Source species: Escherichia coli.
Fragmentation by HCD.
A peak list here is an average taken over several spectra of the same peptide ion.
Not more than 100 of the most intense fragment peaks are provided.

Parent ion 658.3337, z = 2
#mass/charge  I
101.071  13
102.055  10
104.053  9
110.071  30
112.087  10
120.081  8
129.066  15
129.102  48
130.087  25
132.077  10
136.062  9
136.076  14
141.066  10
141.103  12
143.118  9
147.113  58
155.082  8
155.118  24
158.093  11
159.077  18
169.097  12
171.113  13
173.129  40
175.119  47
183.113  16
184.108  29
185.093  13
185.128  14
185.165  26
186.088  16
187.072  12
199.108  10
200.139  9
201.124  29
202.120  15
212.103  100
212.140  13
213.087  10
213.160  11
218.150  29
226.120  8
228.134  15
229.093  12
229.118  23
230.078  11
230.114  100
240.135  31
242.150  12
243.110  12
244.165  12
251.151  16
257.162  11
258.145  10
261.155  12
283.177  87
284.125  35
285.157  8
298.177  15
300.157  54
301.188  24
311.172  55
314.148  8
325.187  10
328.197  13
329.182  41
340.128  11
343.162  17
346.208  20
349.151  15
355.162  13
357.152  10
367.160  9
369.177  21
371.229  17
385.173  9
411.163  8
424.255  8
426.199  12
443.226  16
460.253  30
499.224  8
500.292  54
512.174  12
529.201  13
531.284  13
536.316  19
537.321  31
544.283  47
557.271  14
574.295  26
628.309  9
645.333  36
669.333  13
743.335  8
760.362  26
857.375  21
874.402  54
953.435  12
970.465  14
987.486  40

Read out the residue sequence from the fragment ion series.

The precursor ion at m/z 658.3337 carries charge 2+, so its neutral mass is 1314.653 Da.

With water plus a proton (19.018) as the starting point, the y ladder from the C-terminus reads:
y1 147.113: +128.095 = K
y2 218.150: +71.037 = A
y3 346.208: +128.058 = Q
y4 460.253: +114.045 = N
y5 574.295: +114.042 = N
y6 645.333: +71.038 = A
y7 760.362: +115.029 = D
y8 874.402: +114.040 = N
y9 987.486: +113.084 = L/I
Step from the last y ion to MH+: 328.17 = a stretch that the mass alone does not identify

From a start of one proton (1.007), the b ions read from the N-terminal end:
b? 129.066: +128.059 = a mass that would fit Q, or A + G
b? 230.114: +101.048 = T
b? 329.182: +99.068 = V
b? 970.465: +641.283 = a stretch that the mass alone does not identify
End of the b ladder to MH+ - H2O: 327.18 = a stretch that the mass alone does not identify

Result: [128.059 Da]TVLNDANNQAK, incomplete where a mass is shown. Each L may be isoleucine.

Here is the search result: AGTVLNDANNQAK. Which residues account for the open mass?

Gap 128.059 -> AG (128.059)
The whole peptide comes to 1314.653 Da, against 1314.653 measured.

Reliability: 0.99
Interpreted peaks: 101.071 [a2], 129.066 [b2], 129.102 [y1-H2O], 130.087 [y1-NH3], 147.113 [y1], 200.139 [y2-H2O], 201.124 [y2-NH3], 202.120 [a3], 212.103 [b3-H2O], 218.150 [y2], 230.114 [b3], 240.135 [int GTV-H2O], 258.145 [int GTV], 301.188 [a4], 311.172 [b4-H2O], 314.148 [int NQA], 328.197 [y3-H2O], 329.182 [b4], 343.162 [int LND], 346.208 [y3], 357.152 [int NNQ], 371.229 [int GTVL], 424.255 [b5-H2O], 443.226 [y4-NH3], 460.253 [y4], 557.271 [y5-NH3], 574.295 [y5], 628.309 [y6-NH3], 645.333 [y6], 743.335 [y7-NH3], 760.362 [y7], 857.375 [y8-NH3], 874.402 [y8], 953.435 [b10-NH3], 970.465 [b10], 987.486 [y9]